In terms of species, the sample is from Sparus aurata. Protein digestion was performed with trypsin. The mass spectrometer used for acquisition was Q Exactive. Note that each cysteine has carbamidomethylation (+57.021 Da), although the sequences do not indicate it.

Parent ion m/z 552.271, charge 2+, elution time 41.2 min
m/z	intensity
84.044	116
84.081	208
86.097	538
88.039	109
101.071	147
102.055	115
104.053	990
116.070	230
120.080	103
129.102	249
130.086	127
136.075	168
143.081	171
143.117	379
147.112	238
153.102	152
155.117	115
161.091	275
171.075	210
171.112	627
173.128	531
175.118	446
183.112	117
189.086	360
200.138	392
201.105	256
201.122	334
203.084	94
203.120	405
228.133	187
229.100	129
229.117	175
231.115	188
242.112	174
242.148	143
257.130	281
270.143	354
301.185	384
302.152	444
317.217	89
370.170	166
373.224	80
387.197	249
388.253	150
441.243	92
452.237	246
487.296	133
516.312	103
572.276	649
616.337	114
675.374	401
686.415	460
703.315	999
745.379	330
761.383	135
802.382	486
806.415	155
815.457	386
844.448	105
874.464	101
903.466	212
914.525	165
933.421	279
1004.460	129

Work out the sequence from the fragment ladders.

The precursor has m/z 552.271 and charge 2+, which gives a neutral mass of 1102.527 Da.

y series, C-terminal residue first, counted from water plus a proton (19.018):
y1 175.118: +156.100 = R
y3 387.197: +212.079 = a gap that fits D + P (order open)
y5 572.276: +185.079 = a gap that fits A + N, or G + Q (order open)
y6 703.315: +131.039 = M
y7 802.382: +99.067 = V
y8 933.421: +131.039 = M
y9 1004.460: +71.039 = A
Subtracting the last y ion from MH+: 99.07 = V

b ladder as read from the N-terminus, with a proton (1.007) as the base:
b2 171.112: +170.105 = a gap that fits A + V, or G + L/I (order open)
b3 302.152: +131.040 = M

That gives VAMVM[185.079 Da][212.079 Da]R; these steps do not settle the rest.

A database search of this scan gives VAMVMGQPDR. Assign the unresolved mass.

185.079: GQ, 185.080 by calculation
212.079: PD, 212.080 by calculation
Peptide mass: 1102.526 Da (calculated).

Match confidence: 99%
Peak assignments: {"175.118": "y1", "387.197": "y3", "572.276": "y5", "703.315": "y6", "802.382": "y7", "933.421": "y8", "1004.460": "y9", "171.112": "b2", "302.152": "b3", "370.170": "y3-NH3", "153.102": "b2-H2O", "143.117": "a2", "84.044": "imm(Q-NH3)", "88.039": "imm(D)", "101.071": "imm(Q)", "104.053": "imm(M)"}
Probably co-isolated: STVEGIQAAVK, 2+, precursor 551.81. Ions: y1 147.112, b2 189.086, y3 317.217, y4 388.253, y5 516.312, y7 686.415, y8 815.457, y9 914.525